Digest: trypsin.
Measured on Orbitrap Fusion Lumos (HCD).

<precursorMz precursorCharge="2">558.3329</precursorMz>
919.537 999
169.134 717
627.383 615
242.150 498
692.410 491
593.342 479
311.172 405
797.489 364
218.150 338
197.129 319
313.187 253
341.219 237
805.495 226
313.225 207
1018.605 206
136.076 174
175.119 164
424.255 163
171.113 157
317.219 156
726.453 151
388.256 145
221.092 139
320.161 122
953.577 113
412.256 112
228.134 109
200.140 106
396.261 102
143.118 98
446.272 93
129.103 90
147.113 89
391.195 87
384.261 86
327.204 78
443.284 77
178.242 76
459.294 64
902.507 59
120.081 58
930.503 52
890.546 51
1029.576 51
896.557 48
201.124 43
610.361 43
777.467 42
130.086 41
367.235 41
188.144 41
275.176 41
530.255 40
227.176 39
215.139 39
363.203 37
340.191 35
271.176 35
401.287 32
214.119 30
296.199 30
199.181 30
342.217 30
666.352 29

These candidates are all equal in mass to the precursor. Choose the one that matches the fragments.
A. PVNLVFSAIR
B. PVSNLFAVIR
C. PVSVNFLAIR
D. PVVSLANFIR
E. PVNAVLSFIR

Best fit: A
Per candidate, the matched b and y ions number 10 for A, 4 for B, 4 for C, 5 for D and 6 for E.

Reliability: 99%
Fragment assignments: y(1) at 175.119, y(4) at 446.272, y(5) at 593.342, y(6) at 692.410, y(7) at 805.495, y(8) at 919.537, y(9) at 1018.605, b(2) at 197.129, b(3) at 311.172, b(4) at 424.255, y(2)-NH3 at 271.176, y(3)-NH3 at 342.217, y(8)-NH3 at 902.507, a(2) at 169.134, a(4) at 396.261, internal NL-CO at 200.140, internal VN at 214.119, internal NL at 228.134, internal VNL at 327.204, imm(F) at 120.081